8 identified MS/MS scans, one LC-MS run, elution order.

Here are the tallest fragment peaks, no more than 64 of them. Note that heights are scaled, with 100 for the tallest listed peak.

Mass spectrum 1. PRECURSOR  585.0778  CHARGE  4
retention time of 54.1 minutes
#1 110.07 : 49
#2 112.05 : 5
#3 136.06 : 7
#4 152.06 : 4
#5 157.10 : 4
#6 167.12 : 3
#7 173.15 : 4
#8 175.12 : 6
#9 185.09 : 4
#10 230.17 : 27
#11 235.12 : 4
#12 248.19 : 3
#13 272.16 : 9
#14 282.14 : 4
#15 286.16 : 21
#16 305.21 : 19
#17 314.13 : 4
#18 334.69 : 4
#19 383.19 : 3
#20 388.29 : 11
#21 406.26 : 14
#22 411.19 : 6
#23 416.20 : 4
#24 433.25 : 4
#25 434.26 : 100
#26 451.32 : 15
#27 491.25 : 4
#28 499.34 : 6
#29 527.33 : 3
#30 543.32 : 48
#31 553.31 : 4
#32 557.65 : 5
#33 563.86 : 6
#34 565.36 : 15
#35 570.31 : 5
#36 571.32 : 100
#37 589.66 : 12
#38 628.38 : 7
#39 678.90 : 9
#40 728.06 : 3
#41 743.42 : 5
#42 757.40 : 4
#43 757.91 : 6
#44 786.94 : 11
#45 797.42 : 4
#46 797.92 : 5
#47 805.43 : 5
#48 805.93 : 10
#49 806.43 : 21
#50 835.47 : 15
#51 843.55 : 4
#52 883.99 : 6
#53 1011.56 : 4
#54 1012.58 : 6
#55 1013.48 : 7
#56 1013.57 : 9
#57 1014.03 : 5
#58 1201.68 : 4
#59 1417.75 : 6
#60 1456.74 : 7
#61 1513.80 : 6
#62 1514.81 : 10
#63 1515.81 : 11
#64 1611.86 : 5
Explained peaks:
- 451.32: y1
- 565.36: y2
- 499.34: y3++
- 563.86: y4++
- 628.38: y5++
- 678.90: y6++
- 743.42: y7++
- 786.94: y8++
- 835.47: y9++
- 883.99: y10++
- 589.66: y10+++
- 434.26: b1
- 571.32: b2
- 286.16: b2++
- 334.69: b3++
- 491.25: b6++
- 553.31: b2-H2O
- 406.26: a1
- 543.32: a2
- 157.10: int PS-CO
- 185.09: int PS
- 235.12: int HP
- 282.14: int PPS
- 314.13: int PSE
- 411.19: int PPSE
- 110.07: Imm-H
- 305.21: cleaved tag
Leading candidate: (+304.21)-EHPPSETEEK(+304.21)NK(+304.21)
Certainty: very high
Elemental formula: C83[13C]21H168N20[15N]6O33
Mass error: +1.2 ppm
Residues the ladder does not order: none

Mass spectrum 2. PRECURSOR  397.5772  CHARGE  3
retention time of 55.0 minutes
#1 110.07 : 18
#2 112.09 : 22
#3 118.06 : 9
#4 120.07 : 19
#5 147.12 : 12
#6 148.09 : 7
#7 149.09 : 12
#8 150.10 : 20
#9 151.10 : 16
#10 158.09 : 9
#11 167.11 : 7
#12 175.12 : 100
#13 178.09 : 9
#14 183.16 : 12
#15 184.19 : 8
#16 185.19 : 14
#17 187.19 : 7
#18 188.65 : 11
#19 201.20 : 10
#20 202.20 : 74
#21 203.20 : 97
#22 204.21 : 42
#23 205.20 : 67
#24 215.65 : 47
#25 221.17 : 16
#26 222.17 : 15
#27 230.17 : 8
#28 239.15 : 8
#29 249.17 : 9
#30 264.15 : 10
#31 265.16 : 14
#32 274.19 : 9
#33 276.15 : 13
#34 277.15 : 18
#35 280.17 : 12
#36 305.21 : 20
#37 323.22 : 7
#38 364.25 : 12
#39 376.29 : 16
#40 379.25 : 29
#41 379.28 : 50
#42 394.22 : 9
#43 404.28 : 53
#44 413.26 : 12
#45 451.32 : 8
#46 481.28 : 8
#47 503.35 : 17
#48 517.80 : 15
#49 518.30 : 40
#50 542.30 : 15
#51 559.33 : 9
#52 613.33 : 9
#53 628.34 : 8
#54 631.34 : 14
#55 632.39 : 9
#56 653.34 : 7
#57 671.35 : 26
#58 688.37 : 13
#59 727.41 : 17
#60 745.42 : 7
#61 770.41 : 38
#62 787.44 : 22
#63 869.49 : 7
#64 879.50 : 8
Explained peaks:
- 175.12: y1
- 215.65: y3++
- 559.33: y4
- 280.17: y4++
- 688.37: y5
- 787.44: y6
- 394.22: y6++
- 404.28: b1
- 503.35: b2
- 632.39: b3
- 158.09: y1-NH3
- 413.26: y3-NH3
- 542.30: y4-NH3
- 671.35: y5-NH3
- 770.41: y6-NH3
- 376.29: a1
- 112.09: Imm-R-NH3
- 305.21: cleaved tag
Leading candidate: (+304.21)-VVEEVRR
Certainty: very high
Elemental formula: C45[13C]7H92N14[15N]2O15
Mass error: -0.5 ppm
Residues the ladder does not order: V5-R6

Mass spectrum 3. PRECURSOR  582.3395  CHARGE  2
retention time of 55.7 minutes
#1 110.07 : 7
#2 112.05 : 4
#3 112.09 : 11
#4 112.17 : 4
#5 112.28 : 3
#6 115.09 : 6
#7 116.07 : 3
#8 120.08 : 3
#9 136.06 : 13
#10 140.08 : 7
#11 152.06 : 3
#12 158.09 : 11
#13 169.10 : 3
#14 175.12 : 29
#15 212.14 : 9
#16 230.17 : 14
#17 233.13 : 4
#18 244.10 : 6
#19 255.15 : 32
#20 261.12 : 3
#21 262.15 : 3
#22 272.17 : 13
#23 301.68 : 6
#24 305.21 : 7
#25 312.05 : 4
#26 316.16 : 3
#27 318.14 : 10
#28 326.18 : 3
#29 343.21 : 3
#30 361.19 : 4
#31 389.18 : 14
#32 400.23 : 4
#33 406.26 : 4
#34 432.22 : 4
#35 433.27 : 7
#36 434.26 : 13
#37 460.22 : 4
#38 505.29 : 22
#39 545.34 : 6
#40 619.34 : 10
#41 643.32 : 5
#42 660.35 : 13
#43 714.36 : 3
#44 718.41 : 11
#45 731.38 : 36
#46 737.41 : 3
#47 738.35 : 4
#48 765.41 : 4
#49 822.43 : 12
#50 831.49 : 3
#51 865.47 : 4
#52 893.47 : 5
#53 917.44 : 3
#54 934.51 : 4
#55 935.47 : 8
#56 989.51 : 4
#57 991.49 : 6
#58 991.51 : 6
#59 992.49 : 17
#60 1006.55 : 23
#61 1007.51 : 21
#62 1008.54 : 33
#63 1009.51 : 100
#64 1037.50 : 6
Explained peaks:
- 175.12: y1
- 262.15: y2
- 545.34: y5
- 433.27: b1
- 619.34: b3
- 718.41: b4
- 831.49: b5
- 158.09: y1-NH3
- 316.16: y3-NH3
- 112.09: Imm-R-NH3
- 305.21: cleaved tag
Leading candidate: (+304.21)-QGEVLASR
Certainty: high
Elemental formula: C43[13C]7H87N13[15N]2O16
Mass error: +1.2 ppm
Residues the ladder does not order: G2-E3
Looks chimeric with: (+304.21)-EAPYGAPR (2+, m/z 582.82): y2 272.17, y3 343.21, y4 400.23, b2 505.29, y6 660.35, y7 731.38, b4 765.41, b5 822.43, b6 893.47

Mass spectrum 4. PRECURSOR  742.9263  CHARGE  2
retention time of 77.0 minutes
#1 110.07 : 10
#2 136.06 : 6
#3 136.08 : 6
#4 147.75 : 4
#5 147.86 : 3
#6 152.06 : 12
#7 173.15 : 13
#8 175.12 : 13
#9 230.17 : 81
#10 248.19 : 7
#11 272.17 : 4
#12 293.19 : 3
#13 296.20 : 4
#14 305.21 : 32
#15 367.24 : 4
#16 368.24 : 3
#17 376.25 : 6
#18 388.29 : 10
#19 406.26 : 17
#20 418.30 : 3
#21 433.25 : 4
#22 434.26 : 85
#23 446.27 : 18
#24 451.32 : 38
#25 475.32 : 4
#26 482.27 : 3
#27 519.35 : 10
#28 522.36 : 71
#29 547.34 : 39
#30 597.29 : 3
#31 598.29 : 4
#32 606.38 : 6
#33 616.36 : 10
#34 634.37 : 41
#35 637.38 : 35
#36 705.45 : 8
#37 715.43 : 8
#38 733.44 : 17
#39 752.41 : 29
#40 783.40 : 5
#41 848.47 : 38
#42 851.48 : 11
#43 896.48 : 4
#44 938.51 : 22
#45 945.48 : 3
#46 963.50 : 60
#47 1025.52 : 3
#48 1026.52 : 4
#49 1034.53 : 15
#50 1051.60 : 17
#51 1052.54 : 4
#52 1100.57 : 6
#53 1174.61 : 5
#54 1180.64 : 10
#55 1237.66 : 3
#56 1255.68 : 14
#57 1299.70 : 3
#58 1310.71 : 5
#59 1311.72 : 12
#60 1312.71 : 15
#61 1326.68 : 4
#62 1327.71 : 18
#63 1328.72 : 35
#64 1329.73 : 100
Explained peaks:
- 451.32: y1
- 522.36: y2
- 637.38: y3
- 752.41: y4
- 851.48: y5
- 938.51: y6
- 1051.60: y7
- 434.26: b1
- 547.34: b2
- 634.37: b3
- 733.44: b4
- 848.47: b5
- 963.50: b6
- 1034.53: b7
- 616.36: b3-H2O
- 715.43: b4-H2O
- 945.48: b6-H2O
- 406.26: a1
- 519.35: a2
- 606.38: a3
- 705.45: a4
- 305.21: cleaved tag
Leading candidate: (+304.21)-ELSVDDAK(+304.21)
Certainty: very high
Elemental formula: C52[13C]14H111N11[15N]4O22
Mass error: +0.1 ppm
Residues the ladder does not order: none

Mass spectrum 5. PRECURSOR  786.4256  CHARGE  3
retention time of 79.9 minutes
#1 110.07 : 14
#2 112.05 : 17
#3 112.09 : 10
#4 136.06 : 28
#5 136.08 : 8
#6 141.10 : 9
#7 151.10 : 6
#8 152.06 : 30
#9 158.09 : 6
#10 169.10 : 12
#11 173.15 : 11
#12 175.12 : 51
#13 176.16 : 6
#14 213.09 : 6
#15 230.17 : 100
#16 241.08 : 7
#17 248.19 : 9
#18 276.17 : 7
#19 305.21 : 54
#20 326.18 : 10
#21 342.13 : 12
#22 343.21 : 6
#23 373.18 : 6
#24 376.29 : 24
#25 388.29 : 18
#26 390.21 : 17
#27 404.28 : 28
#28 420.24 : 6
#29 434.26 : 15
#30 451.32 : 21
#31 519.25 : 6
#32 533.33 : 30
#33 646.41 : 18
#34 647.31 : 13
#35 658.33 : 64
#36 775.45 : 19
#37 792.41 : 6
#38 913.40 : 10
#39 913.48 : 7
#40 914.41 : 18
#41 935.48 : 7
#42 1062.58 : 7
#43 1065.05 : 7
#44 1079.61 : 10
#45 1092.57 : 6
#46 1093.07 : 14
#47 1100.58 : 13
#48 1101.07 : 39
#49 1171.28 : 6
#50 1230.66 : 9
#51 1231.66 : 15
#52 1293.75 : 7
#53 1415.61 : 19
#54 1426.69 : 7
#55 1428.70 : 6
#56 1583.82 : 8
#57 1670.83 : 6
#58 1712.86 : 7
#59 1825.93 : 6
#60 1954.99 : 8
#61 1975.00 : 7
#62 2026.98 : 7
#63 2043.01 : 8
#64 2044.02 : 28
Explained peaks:
- 175.12: y1
- 276.17: y2
- 390.21: y3
- 519.25: y4
- 647.31: y5
- 1079.61: y6
- 1293.75: y8
- 404.28: b1
- 533.33: b2
- 646.41: b3
- 775.45: b4
- 935.48: b5
- 158.09: y1-NH3
- 373.18: y3-NH3
- 376.29: a1
- 112.09: Imm-R-NH3
- 305.21: cleaved tag
Leading candidate: (+304.21)-VELEC(+57.02)ETIK(+304.21)QENTR
Certainty: very high
Elemental formula: C87[13C]14H171N23[15N]4O34S
Mass error: -0.2 ppm
Residues the ladder does not order: T7-I8

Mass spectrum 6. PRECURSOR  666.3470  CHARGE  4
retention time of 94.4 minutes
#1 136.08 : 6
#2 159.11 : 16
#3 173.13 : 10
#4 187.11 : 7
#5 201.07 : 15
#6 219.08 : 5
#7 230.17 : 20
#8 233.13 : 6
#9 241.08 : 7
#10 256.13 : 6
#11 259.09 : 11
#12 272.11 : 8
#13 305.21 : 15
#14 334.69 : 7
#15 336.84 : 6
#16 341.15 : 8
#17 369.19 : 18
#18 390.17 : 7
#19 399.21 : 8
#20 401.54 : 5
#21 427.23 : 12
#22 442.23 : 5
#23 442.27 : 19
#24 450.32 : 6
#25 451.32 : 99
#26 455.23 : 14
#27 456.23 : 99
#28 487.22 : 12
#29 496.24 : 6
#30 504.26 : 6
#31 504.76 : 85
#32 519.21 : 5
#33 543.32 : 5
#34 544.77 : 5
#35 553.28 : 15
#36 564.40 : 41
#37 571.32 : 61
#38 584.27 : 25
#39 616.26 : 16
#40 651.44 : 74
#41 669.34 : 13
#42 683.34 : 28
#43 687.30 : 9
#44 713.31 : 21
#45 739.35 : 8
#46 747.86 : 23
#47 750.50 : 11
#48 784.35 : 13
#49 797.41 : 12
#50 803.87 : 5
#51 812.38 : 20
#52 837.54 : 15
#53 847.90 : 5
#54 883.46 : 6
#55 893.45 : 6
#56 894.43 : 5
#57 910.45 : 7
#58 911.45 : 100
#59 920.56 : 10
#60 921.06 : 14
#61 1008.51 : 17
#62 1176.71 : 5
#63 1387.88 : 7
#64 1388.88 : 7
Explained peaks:
- 451.32: y1
- 564.40: y2
- 651.44: y3
- 750.50: y4
- 837.54: y5
- 442.27: b1
- 571.32: b2
- 334.69: b3++
- 797.41: b4
- 399.21: b4++
- 911.45: b5
- 456.23: b5++
- 1008.51: b6
- 504.76: b6++
- 553.28: b7++
- 683.34: b9++
- 747.86: b10++
- 812.38: b11++
- 847.90: b12++
- 893.45: b5-H2O
- 894.43: b5-NH3
- 496.24: b6-NH3++
- 544.77: b7-NH3++
- 739.35: b10-NH3++
- 803.87: b11-NH3++
- 543.32: a2
- 883.46: a5
- 159.11: int SV-CO
- 187.11: int SV
- 201.07: int MS-H2O
- 219.08: int MS
- 241.08: int EE-H2O
- 259.09: int EE
- 341.15: int PEN
- 390.17: int PYE
- 455.23: int PPPY
- 487.22: int PPYE
- 519.21: int PYEE
- 584.27: int PPPYE
- 616.26: int PPYEE
- 687.30: int PPYEEA
- 713.31: int PPPYEE
- 136.08: Imm-Y
- 305.21: cleaved tag
Leading candidate: (+304.21)-HEPENPPPYEEAMSVSLK(+304.21)
Certainty: very high
Elemental formula: C106[13C]14H186N24[15N]4O37S
Mass error: -0.6 ppm
Residues the ladder does not order: P8-Y9

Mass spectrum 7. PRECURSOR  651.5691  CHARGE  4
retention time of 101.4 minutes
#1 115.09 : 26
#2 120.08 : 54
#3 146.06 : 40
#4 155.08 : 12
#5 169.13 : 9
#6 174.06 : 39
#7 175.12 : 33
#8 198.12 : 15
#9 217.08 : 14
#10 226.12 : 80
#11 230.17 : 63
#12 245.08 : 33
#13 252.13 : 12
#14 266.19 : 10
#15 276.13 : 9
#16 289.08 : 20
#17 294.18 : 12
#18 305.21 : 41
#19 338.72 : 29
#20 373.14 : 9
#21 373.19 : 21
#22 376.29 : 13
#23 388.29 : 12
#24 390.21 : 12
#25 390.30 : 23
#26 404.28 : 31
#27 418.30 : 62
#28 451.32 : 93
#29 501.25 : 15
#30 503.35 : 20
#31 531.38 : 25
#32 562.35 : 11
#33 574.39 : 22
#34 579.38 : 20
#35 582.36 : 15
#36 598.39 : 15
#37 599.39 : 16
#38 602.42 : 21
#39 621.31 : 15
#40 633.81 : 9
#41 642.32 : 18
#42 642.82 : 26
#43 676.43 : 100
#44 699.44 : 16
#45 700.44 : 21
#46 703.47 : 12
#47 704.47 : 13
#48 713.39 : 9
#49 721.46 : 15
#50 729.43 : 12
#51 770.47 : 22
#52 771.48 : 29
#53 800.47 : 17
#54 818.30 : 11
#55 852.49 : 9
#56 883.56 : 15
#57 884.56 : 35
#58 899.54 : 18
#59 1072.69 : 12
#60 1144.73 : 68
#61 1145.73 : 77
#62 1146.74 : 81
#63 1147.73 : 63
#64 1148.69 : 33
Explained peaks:
- 451.32: y1
- 579.38: y2
- 676.43: y3
- 338.72: y3++
- 174.06: b1
- 289.08: b2
- 818.30: b7
- 562.35: y2-NH3
- 146.06: a1
- 252.13: int GPP
- 294.18: int PPV
- 373.14: int DEQ
- 373.19: int PQF
- 501.25: int PQFQ
- 120.08: Imm-F
- 305.21: cleaved tag
Leading candidate: (+42.01)-MDEQSQGMQGPPVPQFQPQK(+304.21)
Certainty: high
Elemental formula: C106[13C]7H176N28[15N]2O36S2
Mass error: -0.3 ppm
Residues the ladder does not order: E3-G7, M8-Q17

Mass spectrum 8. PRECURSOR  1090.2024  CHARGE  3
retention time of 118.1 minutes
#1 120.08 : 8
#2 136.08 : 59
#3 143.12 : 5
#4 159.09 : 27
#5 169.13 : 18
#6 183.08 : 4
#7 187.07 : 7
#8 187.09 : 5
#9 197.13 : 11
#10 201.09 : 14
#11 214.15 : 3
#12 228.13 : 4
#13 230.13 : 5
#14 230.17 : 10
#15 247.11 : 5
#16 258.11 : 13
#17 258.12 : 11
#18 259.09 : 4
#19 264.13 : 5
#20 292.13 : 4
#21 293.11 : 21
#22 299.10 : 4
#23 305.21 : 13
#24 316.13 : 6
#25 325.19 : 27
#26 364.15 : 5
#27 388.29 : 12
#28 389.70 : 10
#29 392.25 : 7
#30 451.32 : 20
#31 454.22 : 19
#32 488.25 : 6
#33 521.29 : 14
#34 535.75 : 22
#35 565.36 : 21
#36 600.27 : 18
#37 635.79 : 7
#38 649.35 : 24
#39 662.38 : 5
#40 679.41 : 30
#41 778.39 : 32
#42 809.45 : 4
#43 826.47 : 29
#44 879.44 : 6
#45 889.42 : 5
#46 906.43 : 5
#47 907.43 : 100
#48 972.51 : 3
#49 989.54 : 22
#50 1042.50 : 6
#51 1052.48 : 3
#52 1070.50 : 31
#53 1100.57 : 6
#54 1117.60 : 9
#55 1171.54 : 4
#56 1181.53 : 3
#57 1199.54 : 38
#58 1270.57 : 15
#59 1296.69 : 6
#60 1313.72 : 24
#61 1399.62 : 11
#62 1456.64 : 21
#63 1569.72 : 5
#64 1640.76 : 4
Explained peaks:
- 451.32: y1
- 565.36: y2
- 679.41: y3
- 826.47: y4
- 989.54: y5
- 1117.60: y6
- 1313.72: y8
- 392.25: b1
- 521.29: b2
- 649.35: b3
- 778.39: b4
- 907.43: b5
- 1070.50: b6
- 1199.54: b7
- 1270.57: b8
- 1399.62: b9
- 1456.64: b10
- 1569.72: b11
- 1640.76: b12
- 662.38: y3-NH3
- 809.45: y4-NH3
- 972.51: y5-NH3
- 1100.57: y6-NH3
- 1296.69: y8-NH3
- 889.42: b5-H2O
- 1052.48: b6-H2O
- 1181.53: b7-H2O
- 879.44: a5
- 1042.50: a6
- 1171.54: a7
- 169.13: int PV-CO
- 183.08: int EA-H2O
- 187.07: int EG
- 197.13: int PV
- 201.09: int EA
- 228.13: int VQ
- 230.13: int AW-CO
- 258.11: int EQ
- 258.12: int AW
- 259.09: int EE
- 264.13: int QY-CO
- 292.13: int QY
- 293.11: int EY
- 316.13: int WE
- 325.19: int PVQ
- 364.15: int YEA
- 488.25: int PVQY
- 120.08: Imm-F
- 136.08: Imm-Y
- 159.09: Imm-W
- 305.21: cleaved tag
Leading candidate: (+304.21)-SEQEEYEAEGIAWEPVQYFNNK(+304.21)
Certainty: very high
Elemental formula: C135[13C]14H216N30[15N]4O48
Mass error: -0.1 ppm
Residues the ladder does not order: W13-E14, P15-V16

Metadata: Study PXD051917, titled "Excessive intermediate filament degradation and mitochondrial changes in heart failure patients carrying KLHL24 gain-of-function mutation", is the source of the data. Sample origin: Homo sapiens. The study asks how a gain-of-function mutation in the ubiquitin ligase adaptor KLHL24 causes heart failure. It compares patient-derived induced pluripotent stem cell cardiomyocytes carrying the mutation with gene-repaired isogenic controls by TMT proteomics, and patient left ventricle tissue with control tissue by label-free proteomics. Proteins were cut into peptides with trypsin. Instrument: Orbitrap Exploris 480 (fragmentation by HCD).